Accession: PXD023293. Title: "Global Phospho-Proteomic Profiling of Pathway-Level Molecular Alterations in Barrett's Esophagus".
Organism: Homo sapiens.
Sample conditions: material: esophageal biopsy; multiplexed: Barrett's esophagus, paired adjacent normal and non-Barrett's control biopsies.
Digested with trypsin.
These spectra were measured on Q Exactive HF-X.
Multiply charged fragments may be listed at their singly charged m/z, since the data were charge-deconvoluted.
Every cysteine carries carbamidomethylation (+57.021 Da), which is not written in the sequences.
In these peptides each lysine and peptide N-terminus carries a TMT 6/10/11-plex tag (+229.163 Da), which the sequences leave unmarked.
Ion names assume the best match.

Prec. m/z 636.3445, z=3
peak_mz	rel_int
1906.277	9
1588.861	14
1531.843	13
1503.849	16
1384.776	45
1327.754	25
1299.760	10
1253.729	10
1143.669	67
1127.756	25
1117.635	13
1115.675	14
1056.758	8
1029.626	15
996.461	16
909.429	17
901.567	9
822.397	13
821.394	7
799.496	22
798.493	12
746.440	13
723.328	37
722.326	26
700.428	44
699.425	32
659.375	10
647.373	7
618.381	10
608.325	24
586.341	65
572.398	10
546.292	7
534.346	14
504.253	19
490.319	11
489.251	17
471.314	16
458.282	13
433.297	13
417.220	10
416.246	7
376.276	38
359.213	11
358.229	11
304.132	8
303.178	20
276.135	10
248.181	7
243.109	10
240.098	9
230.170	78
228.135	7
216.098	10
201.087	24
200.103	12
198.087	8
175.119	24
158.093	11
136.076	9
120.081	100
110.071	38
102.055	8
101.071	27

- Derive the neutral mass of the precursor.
  M = (m/z − 1.00728) × 3 = 1906.012 Da.

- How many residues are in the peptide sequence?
  The peptide is 13 residues long.

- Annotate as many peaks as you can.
  416.246 → b1 +W
901.567 → b3 +QK
1029.626 → b4 +Q
1143.669 → b5 +N
1327.754 → b7 +PS
1384.776 → b8 +G
1531.843 → b9 +F
1588.861 → b10 +G
200.103 → y2-18
201.087 → y2-17
1115.675 → a5
1299.760 → a7
1503.849 → a9
101.071 → immonium Q
120.081 → immonium F
230.170 → whole tag

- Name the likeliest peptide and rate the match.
  WQKQNPSGFGTQA (99%)

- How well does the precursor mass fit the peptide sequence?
  With a calculated m/z of 636.3440, the error comes to +0.7 ppm.

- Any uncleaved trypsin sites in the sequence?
  The enzyme failed to cut after K3, giving a count of 1.

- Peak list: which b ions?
  b1, b3, b4, b5, b7, b8, b9 and b10.